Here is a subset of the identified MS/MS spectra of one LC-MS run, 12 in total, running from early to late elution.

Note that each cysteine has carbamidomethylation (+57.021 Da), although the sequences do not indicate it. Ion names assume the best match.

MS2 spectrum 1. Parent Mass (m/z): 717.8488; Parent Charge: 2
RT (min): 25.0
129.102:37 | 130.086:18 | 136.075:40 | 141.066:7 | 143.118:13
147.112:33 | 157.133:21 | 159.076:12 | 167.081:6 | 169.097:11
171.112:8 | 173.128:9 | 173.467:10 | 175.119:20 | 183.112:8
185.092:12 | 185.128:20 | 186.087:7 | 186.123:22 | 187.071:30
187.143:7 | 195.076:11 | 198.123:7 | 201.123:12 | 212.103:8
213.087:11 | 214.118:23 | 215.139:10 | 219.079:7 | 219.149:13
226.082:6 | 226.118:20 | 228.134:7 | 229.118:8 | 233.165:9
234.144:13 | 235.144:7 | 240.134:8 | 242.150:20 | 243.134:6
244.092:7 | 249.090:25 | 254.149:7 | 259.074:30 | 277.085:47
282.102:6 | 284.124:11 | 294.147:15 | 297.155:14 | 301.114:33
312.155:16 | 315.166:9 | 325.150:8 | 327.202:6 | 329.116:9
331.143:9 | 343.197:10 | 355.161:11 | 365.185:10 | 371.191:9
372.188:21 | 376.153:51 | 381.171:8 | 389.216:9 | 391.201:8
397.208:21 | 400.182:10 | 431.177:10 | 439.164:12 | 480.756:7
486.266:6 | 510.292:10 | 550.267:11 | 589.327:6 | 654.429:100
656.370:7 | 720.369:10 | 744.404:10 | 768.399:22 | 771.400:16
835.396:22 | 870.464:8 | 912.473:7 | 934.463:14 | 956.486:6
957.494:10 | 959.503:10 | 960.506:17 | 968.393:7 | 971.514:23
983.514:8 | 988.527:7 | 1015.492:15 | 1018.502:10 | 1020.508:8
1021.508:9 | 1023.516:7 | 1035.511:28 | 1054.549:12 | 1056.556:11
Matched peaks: y1-H2O = 129.102, y1 = 147.112, b3 = 301.114, b2 = 187.071, y10 = 1035.511, y10-CH4SO = 971.514, y8 = 835.396, a4 = 372.188, y1-NH3 = 130.086, y8-CH4SO = 771.400, y2 = 294.147, y9 = 934.463, a2 = 159.076, y5 = 550.267, b4 = 400.182, y7 = 720.369, y3 = 365.185, y9-CH4SO = 870.464, y7-CH4SO = 656.370, y5-CH4SO = 486.266
Peptide: GENVTVDGINAAM(+15.99)K, 0.99
PTMs: oxidation on M13 | Formula: C58H99N17O23S | Neutral mass: 1433.683 Da

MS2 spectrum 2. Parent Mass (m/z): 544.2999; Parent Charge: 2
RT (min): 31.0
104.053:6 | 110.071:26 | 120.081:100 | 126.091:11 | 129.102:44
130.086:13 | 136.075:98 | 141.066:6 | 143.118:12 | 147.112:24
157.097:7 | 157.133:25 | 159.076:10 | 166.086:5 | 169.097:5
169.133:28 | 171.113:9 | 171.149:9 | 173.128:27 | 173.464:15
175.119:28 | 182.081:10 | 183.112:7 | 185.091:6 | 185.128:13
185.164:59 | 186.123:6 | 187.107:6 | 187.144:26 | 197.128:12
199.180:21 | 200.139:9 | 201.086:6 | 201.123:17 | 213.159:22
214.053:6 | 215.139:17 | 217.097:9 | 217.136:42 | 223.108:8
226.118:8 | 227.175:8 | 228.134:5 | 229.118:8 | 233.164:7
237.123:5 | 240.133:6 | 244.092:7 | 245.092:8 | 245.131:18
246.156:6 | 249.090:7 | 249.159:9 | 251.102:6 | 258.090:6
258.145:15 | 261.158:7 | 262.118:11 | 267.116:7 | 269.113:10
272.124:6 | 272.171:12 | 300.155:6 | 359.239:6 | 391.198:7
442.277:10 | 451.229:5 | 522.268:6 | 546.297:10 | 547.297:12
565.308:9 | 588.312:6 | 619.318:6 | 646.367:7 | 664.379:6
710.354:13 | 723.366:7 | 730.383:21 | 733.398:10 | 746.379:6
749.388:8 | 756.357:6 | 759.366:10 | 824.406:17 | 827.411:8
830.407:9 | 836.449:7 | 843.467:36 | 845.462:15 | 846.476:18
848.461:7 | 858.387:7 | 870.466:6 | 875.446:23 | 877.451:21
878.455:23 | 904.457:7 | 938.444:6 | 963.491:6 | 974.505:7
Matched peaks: a2 = 217.136, y8 = 843.467, y1 = 175.119, y7 = 730.383, b2 = 245.131, y9 = 974.505, M immonium = 104.053, y3 = 359.239, y2 = 246.156
Peptide: IMLGNEAIAR, 0.90
PTMs: none | Formula: C46H82N14O14S | Neutral mass: 1086.585 Da

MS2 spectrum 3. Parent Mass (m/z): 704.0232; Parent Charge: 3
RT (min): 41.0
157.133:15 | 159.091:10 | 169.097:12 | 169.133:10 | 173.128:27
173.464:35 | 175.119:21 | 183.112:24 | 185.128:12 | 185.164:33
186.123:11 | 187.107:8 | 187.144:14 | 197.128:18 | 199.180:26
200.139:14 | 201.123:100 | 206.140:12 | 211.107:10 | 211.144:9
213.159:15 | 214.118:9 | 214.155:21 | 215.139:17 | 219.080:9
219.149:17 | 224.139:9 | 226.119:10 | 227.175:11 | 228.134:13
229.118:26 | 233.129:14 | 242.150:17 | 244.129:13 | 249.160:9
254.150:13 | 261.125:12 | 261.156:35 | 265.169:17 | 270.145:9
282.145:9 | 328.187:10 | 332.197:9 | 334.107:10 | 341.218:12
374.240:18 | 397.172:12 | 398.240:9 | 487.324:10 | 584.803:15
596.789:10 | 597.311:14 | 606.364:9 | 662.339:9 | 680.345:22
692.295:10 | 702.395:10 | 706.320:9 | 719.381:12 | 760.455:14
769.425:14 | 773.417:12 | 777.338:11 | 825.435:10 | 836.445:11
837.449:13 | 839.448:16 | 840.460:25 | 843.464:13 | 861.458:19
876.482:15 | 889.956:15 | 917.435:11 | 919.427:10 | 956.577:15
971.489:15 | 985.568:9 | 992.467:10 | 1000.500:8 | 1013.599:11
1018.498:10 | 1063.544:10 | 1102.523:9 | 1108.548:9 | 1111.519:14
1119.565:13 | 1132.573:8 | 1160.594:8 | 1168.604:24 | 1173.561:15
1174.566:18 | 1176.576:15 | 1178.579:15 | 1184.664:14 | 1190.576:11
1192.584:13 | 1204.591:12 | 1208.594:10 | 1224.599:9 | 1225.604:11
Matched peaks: y18+++ = 680.345, y17++ = 971.489, y10 = 1111.519, b11++ = 597.311, b2 = 169.097, y8 = 917.435, y11 M+1 = 1225.604, y15++ = 825.435, y3 = 332.197, y12++ = 662.339, y11 = 1224.599
Peptide: APYENVIVLGHVQDENGQK, 0.90
PTMs: none | Formula: C92H144N26O31 | Neutral mass: 2109.048 Da

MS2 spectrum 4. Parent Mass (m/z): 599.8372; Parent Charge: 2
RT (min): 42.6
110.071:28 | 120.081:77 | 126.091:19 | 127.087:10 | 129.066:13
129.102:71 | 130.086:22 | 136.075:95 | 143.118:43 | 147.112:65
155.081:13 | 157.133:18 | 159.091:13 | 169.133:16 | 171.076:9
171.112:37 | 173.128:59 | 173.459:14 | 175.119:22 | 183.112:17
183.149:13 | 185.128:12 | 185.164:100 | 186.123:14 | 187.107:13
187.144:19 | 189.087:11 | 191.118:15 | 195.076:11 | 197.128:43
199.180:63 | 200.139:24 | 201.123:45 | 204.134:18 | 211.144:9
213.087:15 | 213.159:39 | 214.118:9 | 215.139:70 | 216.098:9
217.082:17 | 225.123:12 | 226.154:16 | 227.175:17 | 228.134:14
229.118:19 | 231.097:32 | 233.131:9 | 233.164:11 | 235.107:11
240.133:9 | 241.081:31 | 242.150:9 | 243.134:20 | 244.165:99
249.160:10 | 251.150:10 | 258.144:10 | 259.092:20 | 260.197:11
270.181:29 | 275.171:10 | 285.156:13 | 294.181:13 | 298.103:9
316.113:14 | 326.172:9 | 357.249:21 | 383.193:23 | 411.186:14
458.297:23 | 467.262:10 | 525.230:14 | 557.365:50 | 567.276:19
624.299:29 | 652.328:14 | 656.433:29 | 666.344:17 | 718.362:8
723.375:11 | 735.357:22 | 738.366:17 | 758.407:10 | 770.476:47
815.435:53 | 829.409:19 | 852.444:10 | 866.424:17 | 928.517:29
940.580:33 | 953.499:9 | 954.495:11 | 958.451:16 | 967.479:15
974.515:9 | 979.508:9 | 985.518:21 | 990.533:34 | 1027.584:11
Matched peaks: y2 = 244.165, y1-H2O = 129.102, y1 = 147.112, y5 = 557.365, y7 = 770.476, y9 = 940.580, a2 = 231.097, b2-H2O = 241.081, b6-H2O = 624.299, y5-H2O++ = 270.181, y6 = 656.433, y4 = 458.297, y1-NH3 = 130.086, y3 = 357.249, b2 = 259.092, y2-H2O = 226.154, b4-H2O = 411.186, b3 = 316.113, b5-H2O = 525.230, internal GLN = 285.156, b3-H2O = 298.103
Peptide: EEGLNVVTLPK, 0.99
PTMs: none | Formula: C53H91N13O18 | Neutral mass: 1197.660 Da

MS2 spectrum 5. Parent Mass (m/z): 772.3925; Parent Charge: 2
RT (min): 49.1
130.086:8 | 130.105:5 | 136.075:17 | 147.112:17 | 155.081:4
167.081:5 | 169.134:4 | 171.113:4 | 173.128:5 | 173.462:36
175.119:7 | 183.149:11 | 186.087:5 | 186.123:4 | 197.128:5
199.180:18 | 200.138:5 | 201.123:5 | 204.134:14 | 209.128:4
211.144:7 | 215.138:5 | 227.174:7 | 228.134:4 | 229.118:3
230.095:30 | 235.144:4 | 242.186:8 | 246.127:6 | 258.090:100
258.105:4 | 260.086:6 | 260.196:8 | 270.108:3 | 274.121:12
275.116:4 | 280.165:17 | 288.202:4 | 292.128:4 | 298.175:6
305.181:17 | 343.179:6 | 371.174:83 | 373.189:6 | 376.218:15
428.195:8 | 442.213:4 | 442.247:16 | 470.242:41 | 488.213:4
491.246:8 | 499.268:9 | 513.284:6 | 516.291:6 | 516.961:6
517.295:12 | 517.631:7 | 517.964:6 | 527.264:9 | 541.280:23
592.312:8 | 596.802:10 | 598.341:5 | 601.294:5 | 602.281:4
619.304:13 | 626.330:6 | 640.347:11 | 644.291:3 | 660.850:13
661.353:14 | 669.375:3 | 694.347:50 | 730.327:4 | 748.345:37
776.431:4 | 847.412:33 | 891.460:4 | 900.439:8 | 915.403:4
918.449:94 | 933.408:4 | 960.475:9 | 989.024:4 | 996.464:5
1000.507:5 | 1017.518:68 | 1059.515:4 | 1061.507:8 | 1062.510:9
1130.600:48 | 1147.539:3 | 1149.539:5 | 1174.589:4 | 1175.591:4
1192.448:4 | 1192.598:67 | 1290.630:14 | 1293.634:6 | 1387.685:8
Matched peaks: y9 = 918.449, internal PCL = 371.174, y10 = 1017.518, y13++ = 694.347, y11 = 1130.600, internal VPCL = 470.242, y7 = 748.345, y8 = 847.412, internal PCLVA = 541.280, y3 = 305.181, y1 = 147.112, y4 = 376.218, y2 = 204.134, y12 = 1290.630, y6 = 619.304, internal PCLVAV = 640.347, a5 = 499.268, b5 = 527.264, y5 = 491.246, y13 = 1387.685, y1-NH3 = 130.086, y9-H2O = 900.439, internal CLV = 373.189, b6 = 626.330, y6-H2O = 601.294, y6-NH3 = 602.281, y2-H2O = 186.123
Peptide: GVPCLVAVEQDATGK, 0.99
PTMs: only the fixed ones | Formula: C65H110N18O23S | Neutral mass: 1542.770 Da

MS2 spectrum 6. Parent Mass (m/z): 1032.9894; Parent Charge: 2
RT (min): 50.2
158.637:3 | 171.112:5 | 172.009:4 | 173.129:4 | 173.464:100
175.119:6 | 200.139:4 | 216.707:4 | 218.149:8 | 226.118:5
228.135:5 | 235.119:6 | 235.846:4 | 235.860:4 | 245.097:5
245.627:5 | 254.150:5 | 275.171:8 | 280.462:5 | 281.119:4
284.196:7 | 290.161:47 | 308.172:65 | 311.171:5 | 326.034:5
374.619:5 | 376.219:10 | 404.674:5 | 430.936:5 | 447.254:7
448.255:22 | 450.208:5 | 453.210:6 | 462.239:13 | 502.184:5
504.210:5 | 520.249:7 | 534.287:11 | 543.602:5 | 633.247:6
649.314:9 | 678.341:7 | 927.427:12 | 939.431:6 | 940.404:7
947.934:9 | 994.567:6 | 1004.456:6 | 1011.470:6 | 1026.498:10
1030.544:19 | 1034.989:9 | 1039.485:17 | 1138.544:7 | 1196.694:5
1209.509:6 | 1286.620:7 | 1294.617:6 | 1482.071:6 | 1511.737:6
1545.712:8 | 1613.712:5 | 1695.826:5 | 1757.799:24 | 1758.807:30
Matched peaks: b3 = 308.172, b3-H2O = 290.161, y16 M+1 = 1758.807, y16 = 1757.799, b9 = 1039.485, y9 = 927.427, y6 = 534.287, y4 = 376.219, y10 = 1026.498, y7 = 649.314, y17++ = 947.934, y3 = 275.171, y14 = 1545.712, y2 = 218.149, b5 = 520.249, b10 = 1138.544, b8 = 940.404, y5 = 447.254, y17-NH3++ = 939.431, internal PDYQE = 633.247, internal HP = 235.119, internal PDYQ = 504.210, b2 = 171.112, y2-H2O = 200.139
Peptide: GIHPDYQEVVFMDSATGAK, 0.99
PTMs: none | Formula: C91H137N23O30S | Neutral mass: 2063.964 Da

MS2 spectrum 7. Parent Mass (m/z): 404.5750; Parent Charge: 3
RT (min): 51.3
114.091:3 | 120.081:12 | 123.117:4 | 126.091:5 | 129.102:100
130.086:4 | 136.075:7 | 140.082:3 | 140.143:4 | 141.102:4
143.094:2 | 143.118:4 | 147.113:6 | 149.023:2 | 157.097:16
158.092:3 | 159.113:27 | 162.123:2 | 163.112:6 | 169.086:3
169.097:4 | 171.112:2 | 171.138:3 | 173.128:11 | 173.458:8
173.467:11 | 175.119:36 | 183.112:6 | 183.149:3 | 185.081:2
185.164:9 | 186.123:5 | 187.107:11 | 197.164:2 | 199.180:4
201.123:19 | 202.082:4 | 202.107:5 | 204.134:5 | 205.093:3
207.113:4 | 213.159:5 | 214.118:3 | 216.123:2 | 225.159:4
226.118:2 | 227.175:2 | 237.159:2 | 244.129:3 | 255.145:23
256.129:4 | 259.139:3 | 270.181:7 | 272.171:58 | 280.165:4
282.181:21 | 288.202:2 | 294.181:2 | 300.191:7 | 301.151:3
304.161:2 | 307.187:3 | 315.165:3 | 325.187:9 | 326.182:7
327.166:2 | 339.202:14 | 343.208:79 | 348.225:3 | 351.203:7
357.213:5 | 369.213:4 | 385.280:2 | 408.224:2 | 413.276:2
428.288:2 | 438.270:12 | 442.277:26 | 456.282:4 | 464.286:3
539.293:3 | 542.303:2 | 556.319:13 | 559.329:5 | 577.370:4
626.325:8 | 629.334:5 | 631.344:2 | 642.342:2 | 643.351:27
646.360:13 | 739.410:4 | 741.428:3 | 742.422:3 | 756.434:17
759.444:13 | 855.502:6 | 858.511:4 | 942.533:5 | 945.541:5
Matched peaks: a2 = 129.102, y3 = 343.208, y2 = 272.171, y1 = 175.119, internal SV-CO = 159.113, y6 = 643.351, y4 = 442.277, y2-NH3 = 255.145, internal VIS-H2O = 282.181, internal IS = 201.123, y7 = 756.434, b2 = 157.097, b4-H2O = 339.202, y5 = 556.319, b5-H2O = 438.270, internal IS-CO = 173.128, internal SV = 187.107, internal VI-CO = 185.164, y6-NH3 = 626.325, y3-NH3 = 326.182, internal VIS = 300.191, b3 = 270.181, internal IS-H2O = 183.112, y8 = 855.502, internal NV-CO = 186.123, b4 = 357.213, internal VI = 213.159, y9 = 942.533, internal SN = 202.082, b5 = 456.282, y7-NH3 = 739.410, internal AP = 169.097, internal VA-CO = 143.118, internal AP-CO = 141.102, y1-NH3 = 158.092, internal SNV = 301.151, internal LSN = 315.165, y5-NH3 = 539.293, internal NV = 214.118, internal ISVL = 413.276, internal VA = 171.112, a5 = 428.288
Peptide: GVISVLSNVAPR, 0.99
PTMs: none | Formula: C53H94N16O16 | Neutral mass: 1210.703 Da

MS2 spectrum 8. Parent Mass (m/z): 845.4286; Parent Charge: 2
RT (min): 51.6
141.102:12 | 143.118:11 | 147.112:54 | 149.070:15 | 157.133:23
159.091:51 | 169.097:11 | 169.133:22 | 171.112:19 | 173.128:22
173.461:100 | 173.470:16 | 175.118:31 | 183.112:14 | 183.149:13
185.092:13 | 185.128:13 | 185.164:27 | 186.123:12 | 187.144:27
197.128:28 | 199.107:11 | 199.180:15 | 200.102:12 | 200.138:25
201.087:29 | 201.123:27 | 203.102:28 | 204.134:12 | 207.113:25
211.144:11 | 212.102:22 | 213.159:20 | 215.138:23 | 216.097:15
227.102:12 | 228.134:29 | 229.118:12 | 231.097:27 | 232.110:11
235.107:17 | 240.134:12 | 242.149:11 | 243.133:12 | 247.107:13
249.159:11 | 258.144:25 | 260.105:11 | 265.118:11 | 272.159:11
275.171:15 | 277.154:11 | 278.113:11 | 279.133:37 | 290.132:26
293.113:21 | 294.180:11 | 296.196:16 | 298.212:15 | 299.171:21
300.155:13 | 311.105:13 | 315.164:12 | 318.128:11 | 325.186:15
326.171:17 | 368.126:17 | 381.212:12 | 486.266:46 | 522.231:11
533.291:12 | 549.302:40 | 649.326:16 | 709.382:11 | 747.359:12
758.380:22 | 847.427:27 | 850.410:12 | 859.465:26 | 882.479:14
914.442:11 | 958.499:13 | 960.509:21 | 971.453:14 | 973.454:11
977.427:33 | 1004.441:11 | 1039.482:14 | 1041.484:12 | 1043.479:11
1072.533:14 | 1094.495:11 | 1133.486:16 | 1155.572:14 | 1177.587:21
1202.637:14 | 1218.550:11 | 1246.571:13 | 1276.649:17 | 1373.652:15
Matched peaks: y1 = 147.112, y4 = 486.266, y7 = 859.465, y2-NH3 = 258.144, a2 = 157.133, y8 = 960.509, y5 = 649.326, y2 = 275.171, y10 = 1202.637, b2 = 185.128, b3 = 300.155, a3 = 272.159
Peptide: AIDGMEITPIYPNQK, 0.99
PTMs: none | Formula: C75H120N18O24S | Neutral mass: 1688.843 Da

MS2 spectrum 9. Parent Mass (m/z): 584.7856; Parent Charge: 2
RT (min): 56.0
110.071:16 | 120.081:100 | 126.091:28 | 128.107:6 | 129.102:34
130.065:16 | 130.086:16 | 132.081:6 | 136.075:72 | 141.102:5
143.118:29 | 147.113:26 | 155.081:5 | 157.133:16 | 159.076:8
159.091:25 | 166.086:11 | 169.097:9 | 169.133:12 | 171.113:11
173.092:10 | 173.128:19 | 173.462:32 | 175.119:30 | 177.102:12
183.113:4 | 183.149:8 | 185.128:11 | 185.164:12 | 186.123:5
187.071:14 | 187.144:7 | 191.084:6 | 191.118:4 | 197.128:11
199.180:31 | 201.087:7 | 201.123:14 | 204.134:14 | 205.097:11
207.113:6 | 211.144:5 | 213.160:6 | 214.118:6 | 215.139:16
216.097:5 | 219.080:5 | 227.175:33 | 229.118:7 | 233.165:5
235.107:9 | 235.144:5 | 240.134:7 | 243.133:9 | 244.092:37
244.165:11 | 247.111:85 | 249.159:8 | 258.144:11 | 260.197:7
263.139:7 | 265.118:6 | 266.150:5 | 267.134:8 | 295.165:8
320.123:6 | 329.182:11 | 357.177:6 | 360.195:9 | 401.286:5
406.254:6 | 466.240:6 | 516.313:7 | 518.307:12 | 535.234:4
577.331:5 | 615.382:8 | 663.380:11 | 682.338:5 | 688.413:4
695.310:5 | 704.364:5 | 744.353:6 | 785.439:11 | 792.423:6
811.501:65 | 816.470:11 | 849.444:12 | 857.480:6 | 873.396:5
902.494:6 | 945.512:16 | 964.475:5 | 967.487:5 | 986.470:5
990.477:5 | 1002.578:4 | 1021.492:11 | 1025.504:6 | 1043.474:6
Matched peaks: F immonium = 120.081, y1 = 175.119, a2 = 177.102, y7 = 849.444, b2 = 205.097, y9 = 1021.492, y5 = 663.380, y4 = 516.313, y6 = 792.423, b3 = 320.123, y8 = 964.475, y3 = 401.286
Peptide: FGDGEFDLIR, 0.99
PTMs: none | Formula: C53H77N13O17 | Neutral mass: 1167.557 Da

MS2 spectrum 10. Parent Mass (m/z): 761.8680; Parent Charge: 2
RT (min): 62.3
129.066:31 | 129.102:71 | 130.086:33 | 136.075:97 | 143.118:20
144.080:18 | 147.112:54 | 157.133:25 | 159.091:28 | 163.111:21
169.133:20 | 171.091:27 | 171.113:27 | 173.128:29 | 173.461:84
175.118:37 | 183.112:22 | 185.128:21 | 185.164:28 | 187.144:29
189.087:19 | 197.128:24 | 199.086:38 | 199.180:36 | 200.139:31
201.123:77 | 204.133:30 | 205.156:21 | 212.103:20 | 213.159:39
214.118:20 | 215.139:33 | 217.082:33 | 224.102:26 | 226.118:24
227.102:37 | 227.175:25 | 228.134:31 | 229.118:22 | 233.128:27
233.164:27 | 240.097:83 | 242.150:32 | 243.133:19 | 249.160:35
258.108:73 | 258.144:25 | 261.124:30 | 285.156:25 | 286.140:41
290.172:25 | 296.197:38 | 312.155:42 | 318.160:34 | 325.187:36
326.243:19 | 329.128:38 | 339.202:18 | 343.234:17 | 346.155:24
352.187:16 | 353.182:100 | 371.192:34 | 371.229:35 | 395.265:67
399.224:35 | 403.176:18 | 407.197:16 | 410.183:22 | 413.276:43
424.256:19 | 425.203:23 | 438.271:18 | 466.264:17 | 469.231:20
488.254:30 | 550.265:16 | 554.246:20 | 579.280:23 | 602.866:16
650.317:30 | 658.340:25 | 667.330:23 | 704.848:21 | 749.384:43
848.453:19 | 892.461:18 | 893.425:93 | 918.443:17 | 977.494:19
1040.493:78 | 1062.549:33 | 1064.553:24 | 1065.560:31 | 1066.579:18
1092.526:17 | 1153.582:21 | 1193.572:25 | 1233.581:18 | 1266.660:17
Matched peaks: y1-H2O = 129.102, y1 = 147.112, y7 = 749.384, b3-H2O = 312.155, y1-NH3 = 130.086, b2 = 217.082, y6 = 650.317, y11 = 1193.572, y2-H2O = 258.144, y5 = 579.280, y8 = 848.453, a2 = 189.087, y9 = 977.494, y10 = 1092.526, y3 = 407.197
Peptide: DTLTDEVVATAMEK, 0.90
PTMs: none | Formula: C63H107N15O26S | Neutral mass: 1521.721 Da

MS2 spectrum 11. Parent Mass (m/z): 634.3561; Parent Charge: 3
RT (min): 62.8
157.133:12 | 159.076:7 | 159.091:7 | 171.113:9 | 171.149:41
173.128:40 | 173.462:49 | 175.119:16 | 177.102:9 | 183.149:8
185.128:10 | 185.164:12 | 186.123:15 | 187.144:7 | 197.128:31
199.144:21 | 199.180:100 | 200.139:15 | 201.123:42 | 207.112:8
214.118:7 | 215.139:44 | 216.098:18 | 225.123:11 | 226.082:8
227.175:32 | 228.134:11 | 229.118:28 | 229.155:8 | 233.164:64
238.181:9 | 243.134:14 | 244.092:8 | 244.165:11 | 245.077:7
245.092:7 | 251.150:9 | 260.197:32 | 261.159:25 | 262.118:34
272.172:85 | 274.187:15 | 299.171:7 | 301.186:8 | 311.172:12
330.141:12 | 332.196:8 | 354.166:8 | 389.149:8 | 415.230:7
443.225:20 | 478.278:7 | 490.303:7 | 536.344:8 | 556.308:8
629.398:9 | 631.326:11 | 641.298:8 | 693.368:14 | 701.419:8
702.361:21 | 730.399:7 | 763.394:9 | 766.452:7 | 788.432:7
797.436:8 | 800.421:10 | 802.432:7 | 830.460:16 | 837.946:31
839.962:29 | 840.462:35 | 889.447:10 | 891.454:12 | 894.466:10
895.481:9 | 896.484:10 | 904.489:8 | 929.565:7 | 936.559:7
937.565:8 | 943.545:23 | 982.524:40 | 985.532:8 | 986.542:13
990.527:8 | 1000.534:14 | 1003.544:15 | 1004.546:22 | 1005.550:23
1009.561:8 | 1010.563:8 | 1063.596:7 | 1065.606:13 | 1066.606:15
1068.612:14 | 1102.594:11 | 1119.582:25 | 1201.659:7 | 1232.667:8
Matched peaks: a2 = 199.180, y8 = 982.524, y2 = 260.197, b2 = 227.175, y14++ = 837.946, y9 = 1119.582, y10 = 1232.667, y4 = 536.344, b5 = 556.308, y3++ = 187.144, y12++ = 730.399
Peptide: LLSQNLIHPAYDYILK, 0.99
PTMs: none | Formula: C90H141N21O24 | Neutral mass: 1900.046 Da

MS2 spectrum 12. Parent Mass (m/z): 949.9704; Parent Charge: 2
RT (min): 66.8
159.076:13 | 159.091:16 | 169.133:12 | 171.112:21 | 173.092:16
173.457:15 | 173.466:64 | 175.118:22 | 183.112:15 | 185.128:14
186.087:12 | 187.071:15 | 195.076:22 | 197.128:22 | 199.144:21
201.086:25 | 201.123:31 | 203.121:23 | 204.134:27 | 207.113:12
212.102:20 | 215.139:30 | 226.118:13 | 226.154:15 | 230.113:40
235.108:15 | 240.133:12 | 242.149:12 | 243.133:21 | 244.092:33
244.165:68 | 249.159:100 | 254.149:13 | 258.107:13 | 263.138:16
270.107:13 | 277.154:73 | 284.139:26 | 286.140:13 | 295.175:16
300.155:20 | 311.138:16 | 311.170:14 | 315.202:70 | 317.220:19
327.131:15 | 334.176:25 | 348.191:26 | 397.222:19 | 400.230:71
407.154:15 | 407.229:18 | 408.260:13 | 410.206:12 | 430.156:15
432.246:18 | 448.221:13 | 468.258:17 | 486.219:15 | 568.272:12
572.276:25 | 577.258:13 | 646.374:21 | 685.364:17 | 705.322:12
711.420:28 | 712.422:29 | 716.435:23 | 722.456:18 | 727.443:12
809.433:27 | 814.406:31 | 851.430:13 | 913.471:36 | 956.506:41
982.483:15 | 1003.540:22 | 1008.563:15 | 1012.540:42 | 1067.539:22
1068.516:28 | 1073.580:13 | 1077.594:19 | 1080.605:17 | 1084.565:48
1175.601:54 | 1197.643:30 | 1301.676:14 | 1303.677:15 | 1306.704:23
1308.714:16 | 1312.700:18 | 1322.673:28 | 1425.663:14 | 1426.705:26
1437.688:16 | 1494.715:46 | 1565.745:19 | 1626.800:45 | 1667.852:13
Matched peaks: y4 = 400.230, y11 = 1175.601, y14 = 1494.715, y10 = 1012.540, y9 = 913.471, internal AGD = 244.092, y8 = 814.406, y12 = 1322.673, b3 = 334.176, y6 = 572.276, y1 = 175.118, b2 = 171.112, internal EIG = 300.155, y15 = 1565.745, y7 = 685.364, y13 = 1437.688, internal GDGP = 327.131, internal YAGD = 407.154, b6 = 577.258, internal DGP = 270.107, internal IGD = 286.140, internal GPA = 226.118, internal FYV = 410.206
Peptide: IGYAGDFYVVEIGDGPAR, 0.99
PTMs: none | Formula: C87H127N21O27 | Neutral mass: 1897.926 Da

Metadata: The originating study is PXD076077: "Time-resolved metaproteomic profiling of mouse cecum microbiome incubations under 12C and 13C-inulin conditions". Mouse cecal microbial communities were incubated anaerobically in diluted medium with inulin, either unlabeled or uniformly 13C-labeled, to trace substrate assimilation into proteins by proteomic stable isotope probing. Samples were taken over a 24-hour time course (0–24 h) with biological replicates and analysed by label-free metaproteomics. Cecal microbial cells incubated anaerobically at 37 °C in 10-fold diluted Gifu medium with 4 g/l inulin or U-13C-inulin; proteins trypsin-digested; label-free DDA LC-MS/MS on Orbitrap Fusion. Proteins were cut into peptides with trypsin. The fragmentation method was HCD, and the measurements were made on Orbitrap Fusion.